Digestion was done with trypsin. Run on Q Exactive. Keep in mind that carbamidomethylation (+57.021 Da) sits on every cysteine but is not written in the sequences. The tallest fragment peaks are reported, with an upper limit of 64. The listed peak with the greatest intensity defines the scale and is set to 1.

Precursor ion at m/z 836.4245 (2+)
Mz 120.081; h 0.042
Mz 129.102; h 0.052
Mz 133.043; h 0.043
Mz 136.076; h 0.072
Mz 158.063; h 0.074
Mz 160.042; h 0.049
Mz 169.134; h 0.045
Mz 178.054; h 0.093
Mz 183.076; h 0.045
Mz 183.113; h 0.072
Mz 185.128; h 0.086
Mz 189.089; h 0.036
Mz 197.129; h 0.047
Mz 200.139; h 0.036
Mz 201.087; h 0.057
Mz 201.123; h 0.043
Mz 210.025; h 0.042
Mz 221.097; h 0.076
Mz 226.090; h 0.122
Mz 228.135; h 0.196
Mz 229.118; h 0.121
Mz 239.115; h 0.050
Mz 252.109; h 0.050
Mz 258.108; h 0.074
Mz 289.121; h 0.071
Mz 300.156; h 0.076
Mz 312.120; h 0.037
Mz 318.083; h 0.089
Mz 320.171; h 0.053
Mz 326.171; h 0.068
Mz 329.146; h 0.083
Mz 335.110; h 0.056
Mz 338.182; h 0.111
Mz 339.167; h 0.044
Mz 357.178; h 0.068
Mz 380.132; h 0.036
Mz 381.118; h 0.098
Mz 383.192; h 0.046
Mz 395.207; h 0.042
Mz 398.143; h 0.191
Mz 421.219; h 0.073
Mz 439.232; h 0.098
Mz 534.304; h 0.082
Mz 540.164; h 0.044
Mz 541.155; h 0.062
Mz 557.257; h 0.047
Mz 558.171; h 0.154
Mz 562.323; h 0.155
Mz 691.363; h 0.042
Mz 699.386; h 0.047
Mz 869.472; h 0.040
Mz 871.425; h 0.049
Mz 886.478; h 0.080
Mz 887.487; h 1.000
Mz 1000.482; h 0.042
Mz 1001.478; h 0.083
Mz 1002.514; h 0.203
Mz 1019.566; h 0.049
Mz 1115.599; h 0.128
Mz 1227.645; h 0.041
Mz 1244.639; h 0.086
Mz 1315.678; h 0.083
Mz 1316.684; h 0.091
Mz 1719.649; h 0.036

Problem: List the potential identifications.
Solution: GAVEAELDPVEYTLR(+10) - 99%

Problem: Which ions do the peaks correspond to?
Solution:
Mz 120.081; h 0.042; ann n/a
Mz 129.102; h 0.052; ann n/a
Mz 133.043; h 0.043; ann n/a
Mz 136.076; h 0.072; ann immonium Y
Mz 158.063; h 0.074; ann n/a
Mz 160.042; h 0.049; ann n/a
Mz 169.134; h 0.045; ann int PV-CO
Mz 178.054; h 0.093; ann n/a
Mz 183.076; h 0.045; ann int EA-H2O
Mz 183.113; h 0.072; ann n/a
Mz 185.128; h 0.086; ann y1
Mz 189.089; h 0.036; ann n/a
Mz 197.129; h 0.047; ann int PV
Mz 200.139; h 0.036; ann a3
Mz 201.087; h 0.057; ann int EA
Mz 201.123; h 0.043; ann int VE-CO
Mz 210.025; h 0.042; ann n/a
Mz 221.097; h 0.076; ann n/a
Mz 226.090; h 0.122; ann n/a
Mz 228.135; h 0.196; ann b3
Mz 229.118; h 0.121; ann int VE
Mz 239.115; h 0.050; ann n/a
Mz 252.109; h 0.050; ann n/a
Mz 258.108; h 0.074; ann n/a
Mz 289.121; h 0.071; ann n/a
Mz 300.156; h 0.076; ann int AVE
Mz 312.120; h 0.037; ann n/a
Mz 318.083; h 0.089; ann n/a
Mz 320.171; h 0.053; ann n/a
Mz 326.171; h 0.068; ann int LDP
Mz 329.146; h 0.083; ann n/a
Mz 335.110; h 0.056; ann n/a
Mz 338.182; h 0.111; ann n/a
Mz 339.167; h 0.044; ann b4-H2O
Mz 357.178; h 0.068; ann b4
Mz 380.132; h 0.036; ann n/a
Mz 381.118; h 0.098; ann n/a
Mz 383.192; h 0.046; ann n/a
Mz 395.207; h 0.042; ann n/a
Mz 398.143; h 0.191; ann n/a
Mz 421.219; h 0.073; ann n/a
Mz 439.232; h 0.098; ann n/a
Mz 534.304; h 0.082; ann n/a
Mz 540.164; h 0.044; ann n/a
Mz 541.155; h 0.062; ann n/a
Mz 557.257; h 0.047; ann b6
Mz 558.171; h 0.154; ann n/a
Mz 562.323; h 0.155; ann y4
Mz 691.363; h 0.042; ann y5
Mz 699.386; h 0.047; ann n/a
Mz 869.472; h 0.040; ann y7-H2O
Mz 871.425; h 0.049; ann n/a
Mz 886.478; h 0.080; ann n/a
Mz 887.487; h 1.000; ann y7
Mz 1000.482; h 0.042; ann n/a
Mz 1001.478; h 0.083; ann n/a
Mz 1002.514; h 0.203; ann y8
Mz 1019.566; h 0.049; ann n/a
Mz 1115.599; h 0.128; ann y9
Mz 1227.645; h 0.041; ann n/a
Mz 1244.639; h 0.086; ann y10
Mz 1315.678; h 0.083; ann y11
Mz 1316.684; h 0.091; ann y11+i
Mz 1719.649; h 0.036; ann n/a

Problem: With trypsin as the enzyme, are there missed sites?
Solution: The peptide contains none.

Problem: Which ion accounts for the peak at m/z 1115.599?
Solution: That's y9 at m/z 1115.599, in other words the last 9 residues (LDPVEYTLR), charge 1+.

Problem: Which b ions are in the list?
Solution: b3, b4 and b6.

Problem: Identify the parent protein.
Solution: Ribonuclease P protein subunit p20 (POP7, O75817), residues 9 to 23.